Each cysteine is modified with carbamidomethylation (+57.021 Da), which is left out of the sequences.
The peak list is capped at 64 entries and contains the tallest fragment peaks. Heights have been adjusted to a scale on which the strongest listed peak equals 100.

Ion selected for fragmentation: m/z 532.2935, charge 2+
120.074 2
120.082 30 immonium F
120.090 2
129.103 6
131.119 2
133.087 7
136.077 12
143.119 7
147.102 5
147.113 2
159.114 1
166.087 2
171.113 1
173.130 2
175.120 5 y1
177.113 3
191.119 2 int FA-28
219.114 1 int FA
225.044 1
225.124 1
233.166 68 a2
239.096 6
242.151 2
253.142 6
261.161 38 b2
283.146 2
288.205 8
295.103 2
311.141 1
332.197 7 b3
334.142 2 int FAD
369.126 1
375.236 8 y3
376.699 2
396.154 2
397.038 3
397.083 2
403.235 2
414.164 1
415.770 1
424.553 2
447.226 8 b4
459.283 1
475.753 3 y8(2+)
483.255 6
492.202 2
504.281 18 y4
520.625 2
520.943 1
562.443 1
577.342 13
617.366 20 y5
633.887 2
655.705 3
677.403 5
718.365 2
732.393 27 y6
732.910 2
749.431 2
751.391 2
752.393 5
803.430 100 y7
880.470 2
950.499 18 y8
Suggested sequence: LFADIELSR
Posterior probability: 50%
Competing matches: LFADIEISR (prob. 50%)

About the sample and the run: Biological source: Homo sapiens. Precursors were fragmented using HCD.